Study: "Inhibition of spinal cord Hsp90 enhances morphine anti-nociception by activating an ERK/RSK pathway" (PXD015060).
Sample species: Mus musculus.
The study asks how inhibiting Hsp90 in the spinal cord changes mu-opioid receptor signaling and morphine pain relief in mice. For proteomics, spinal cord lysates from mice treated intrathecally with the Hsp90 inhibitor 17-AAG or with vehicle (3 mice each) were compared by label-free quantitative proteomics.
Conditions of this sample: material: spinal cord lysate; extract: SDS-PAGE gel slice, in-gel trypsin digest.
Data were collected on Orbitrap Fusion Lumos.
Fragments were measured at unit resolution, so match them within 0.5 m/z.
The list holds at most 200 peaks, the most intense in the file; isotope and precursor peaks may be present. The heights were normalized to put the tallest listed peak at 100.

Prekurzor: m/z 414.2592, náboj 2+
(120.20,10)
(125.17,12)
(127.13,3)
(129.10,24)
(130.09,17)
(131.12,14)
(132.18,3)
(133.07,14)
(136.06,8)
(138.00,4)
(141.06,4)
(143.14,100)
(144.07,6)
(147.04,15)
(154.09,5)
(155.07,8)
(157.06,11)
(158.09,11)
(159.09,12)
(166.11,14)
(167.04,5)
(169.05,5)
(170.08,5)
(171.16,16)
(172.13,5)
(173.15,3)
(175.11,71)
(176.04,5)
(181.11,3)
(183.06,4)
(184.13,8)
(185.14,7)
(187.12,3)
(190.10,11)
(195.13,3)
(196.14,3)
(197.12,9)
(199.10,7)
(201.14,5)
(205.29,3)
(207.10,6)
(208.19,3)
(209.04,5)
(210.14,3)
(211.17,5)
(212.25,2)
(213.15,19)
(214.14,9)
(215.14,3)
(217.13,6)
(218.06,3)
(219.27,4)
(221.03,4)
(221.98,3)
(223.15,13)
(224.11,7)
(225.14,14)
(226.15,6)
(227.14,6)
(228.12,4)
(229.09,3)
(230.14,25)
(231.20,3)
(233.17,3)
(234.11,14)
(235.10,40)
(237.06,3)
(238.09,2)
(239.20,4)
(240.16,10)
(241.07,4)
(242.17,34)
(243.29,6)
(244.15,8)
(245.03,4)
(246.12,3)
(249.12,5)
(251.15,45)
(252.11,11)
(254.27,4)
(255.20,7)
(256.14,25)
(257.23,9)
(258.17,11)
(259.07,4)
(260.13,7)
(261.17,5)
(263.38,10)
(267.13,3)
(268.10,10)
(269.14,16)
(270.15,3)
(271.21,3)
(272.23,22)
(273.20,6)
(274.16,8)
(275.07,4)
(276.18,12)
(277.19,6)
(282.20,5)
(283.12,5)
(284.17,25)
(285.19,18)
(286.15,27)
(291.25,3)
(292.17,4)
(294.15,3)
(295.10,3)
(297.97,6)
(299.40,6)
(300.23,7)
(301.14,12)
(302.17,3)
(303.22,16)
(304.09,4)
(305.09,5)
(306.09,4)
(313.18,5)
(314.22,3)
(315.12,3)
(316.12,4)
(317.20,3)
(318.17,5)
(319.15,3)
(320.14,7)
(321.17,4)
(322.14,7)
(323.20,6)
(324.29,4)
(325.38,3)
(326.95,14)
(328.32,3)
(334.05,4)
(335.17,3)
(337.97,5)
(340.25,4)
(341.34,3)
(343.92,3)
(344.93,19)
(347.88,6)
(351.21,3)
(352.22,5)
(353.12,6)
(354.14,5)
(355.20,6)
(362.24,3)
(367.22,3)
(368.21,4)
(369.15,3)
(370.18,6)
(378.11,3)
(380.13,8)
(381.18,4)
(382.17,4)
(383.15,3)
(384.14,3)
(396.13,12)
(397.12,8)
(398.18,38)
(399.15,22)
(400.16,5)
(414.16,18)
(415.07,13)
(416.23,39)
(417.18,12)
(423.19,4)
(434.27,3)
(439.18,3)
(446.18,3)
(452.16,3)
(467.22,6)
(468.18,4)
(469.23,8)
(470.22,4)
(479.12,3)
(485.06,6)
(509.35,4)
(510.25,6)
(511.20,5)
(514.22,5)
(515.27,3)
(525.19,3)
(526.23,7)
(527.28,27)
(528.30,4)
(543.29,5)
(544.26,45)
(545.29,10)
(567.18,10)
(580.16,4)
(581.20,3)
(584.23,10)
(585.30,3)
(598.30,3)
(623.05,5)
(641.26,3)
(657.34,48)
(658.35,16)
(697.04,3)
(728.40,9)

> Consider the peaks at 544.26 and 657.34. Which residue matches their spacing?
The spacing comes out at 113.08. That corresponds to leucine or isoleucine (L/I), residue mass 113.08.

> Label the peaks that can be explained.
- a2, 143.14
- y1, 175.11
- y6, 657.34
- y5, 544.26
- y3-18, 398.18
- y5-17, 527.28
- b3, 284.17
- a3, 256.14
- b2, 171.16
- y6 M+1, 658.35
- y1-18, 157.06
- y5 M+1, 545.29
- y7, 728.40
- b4, 355.20
- y5-17 M+1, 528.30

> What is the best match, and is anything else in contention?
{"VALAGAK(ac)R": "firm, 99%"}